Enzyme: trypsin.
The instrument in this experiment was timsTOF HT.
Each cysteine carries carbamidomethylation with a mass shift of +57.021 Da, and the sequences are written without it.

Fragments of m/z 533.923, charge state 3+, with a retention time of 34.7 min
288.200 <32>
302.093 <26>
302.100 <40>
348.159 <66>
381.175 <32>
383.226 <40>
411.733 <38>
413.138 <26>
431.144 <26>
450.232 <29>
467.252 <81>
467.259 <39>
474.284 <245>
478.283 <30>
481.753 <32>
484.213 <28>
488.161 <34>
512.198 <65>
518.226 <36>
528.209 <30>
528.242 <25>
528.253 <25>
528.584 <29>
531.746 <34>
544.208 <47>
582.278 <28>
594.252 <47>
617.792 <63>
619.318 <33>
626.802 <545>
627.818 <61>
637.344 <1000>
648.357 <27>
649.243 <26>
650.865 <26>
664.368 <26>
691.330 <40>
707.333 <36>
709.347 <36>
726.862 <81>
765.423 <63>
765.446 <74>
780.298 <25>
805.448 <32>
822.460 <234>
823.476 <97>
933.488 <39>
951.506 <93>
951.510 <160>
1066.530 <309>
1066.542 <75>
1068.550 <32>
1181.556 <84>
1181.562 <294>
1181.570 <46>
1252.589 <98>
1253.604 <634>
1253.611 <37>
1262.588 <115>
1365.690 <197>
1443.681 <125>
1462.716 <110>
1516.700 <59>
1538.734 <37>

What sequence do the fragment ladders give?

The precursor m/z of 533.923 at charge 3+ translates to a neutral mass of 1598.747 Da.

In the y series, reading runs from the C-terminus and begins at water plus a proton (19.018):
y2 288.200: +269.182 = possibly L/I + R (order not shown)
y3 474.284: +186.084 = W
y4 637.344: +163.060 = Y
y5 765.446: +128.102 = K
y6 822.460: +57.014 = G
y7 951.506: +129.046 = E
y8 1066.530: +115.024 = D
y9 1181.556: +115.026 = D
y10 1252.589: +71.033 = A
y11 1365.690: +113.101 = L/I
From the last y ion up to MH+: 234.06 = possibly M(+15.99) + S (order not shown)

Starting from a proton (1.007), the b series reads from the N-terminus:
b(n) 348.159: +347.152 = a gap, not read here
b(n) 649.243: +301.084 = a gap, not read here

The steps fix <234.06>LADDEGKYW<269.182>, where a mass stands for residues that they leave open. Leu and Ile weigh the same, so both are written L.

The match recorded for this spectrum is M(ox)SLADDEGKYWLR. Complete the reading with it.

234.06 Da is M(ox)S, whose residues add up to 234.067.
269.182 Da is LR, whose residues add up to 269.185.
Its calculated mass is 1598.740 Da, and the precursor gives 1598.747.

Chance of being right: 99%
Assignments:
- y2, 288.200
- internal ADD, 302.100
- b3, 348.159
- y5++, 383.226
- y6++, 411.733
- internal ADDE, 431.144
- y7-H2O++, 467.252
- y3, 474.284
- p-NH3+++, 528.242
- y9-H2O++, 582.278
- y10-H2O++, 617.792
- y10++, 626.802
- y4, 637.344
- b6, 649.243
- y12++, 726.862
- y5, 765.446
- y6-NH3, 805.448
- y6, 822.460
- y7-H2O, 933.488
- y7, 951.506
- y8, 1066.530
- y9, 1181.556
- y10, 1252.589
- y11, 1365.690